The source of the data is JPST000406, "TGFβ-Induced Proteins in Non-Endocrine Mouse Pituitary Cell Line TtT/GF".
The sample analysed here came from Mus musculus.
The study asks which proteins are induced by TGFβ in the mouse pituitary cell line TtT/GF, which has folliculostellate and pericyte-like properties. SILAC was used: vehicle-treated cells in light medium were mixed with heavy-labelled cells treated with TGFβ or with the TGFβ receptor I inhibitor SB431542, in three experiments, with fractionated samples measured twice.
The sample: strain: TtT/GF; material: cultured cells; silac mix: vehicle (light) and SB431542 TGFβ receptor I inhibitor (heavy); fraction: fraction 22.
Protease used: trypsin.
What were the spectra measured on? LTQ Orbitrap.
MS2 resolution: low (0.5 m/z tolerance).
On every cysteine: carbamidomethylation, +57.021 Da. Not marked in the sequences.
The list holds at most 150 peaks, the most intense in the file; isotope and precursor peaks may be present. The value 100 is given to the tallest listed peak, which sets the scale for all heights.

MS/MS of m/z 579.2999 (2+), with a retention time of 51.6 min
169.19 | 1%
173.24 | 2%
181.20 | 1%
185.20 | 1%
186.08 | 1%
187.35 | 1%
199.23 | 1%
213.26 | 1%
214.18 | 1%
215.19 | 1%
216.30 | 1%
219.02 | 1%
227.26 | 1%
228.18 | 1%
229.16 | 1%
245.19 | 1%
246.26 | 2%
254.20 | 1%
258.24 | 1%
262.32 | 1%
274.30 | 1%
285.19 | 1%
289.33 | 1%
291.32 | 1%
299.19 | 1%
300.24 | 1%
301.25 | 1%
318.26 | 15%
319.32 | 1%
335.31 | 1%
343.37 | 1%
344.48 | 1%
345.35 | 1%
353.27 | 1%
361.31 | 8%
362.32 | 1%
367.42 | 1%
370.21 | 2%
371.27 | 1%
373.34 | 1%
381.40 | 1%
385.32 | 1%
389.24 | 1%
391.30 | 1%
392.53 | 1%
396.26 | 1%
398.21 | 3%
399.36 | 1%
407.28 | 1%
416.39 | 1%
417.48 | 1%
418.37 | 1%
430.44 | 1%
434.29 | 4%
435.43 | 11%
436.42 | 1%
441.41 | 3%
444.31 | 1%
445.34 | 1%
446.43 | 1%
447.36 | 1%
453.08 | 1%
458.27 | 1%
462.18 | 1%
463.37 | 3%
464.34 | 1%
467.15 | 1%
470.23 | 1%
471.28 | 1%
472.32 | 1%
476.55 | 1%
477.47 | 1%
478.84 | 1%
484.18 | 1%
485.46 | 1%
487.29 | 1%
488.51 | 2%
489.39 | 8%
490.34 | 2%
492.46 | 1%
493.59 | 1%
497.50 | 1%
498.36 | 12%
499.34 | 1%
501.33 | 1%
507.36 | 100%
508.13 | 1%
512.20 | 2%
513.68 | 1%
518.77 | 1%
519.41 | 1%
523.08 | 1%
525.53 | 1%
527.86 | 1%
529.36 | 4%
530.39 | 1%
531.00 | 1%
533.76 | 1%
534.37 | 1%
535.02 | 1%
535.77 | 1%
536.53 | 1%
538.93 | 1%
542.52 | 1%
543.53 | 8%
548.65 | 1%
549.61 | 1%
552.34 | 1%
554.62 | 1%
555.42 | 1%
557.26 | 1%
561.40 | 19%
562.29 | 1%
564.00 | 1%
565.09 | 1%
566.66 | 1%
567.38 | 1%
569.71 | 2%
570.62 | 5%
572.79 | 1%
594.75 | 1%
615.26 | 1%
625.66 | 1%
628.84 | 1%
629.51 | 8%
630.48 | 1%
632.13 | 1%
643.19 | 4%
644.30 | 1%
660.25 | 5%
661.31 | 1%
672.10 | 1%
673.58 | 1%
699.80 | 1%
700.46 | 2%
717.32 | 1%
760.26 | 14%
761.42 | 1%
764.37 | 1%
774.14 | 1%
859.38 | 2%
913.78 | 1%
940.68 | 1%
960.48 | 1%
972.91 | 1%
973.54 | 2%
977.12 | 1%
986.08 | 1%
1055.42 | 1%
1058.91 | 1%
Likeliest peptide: LANVMMGPYR[+6.0201]
Confidence in the match: 0.99
PTMs: a heavy SILAC label on R10; Monoisotopic mass: 1156.5828 Da; Precursor mass error: +2.1 ppm; Intensity explained: 22%; Bond coverage: 6 of 9; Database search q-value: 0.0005; Source protein: Vinculin (Vcl, Q64727); Residues: 529-538; Measured neutral mass: 1156.585 Da; Order taken from the database: L1-A2, P8-R10
Peaks accounted for: 441.41 y3, 498.36 y4, 629.51 y5, 760.26 y6, 859.38 y7, 973.54 y8, 398.21 b4, 529.36 b5, 660.25 b6, 643.19 b6-NH3, 370.21 a4, 570.62 precursor-H2O++, 399.36 b4 isotope, 499.34 y4 isotope, 530.39 b5 isotope, 630.48 y5 isotope, 644.30 b6-NH3 isotope, 661.31 b6 isotope, 761.42 y6 isotope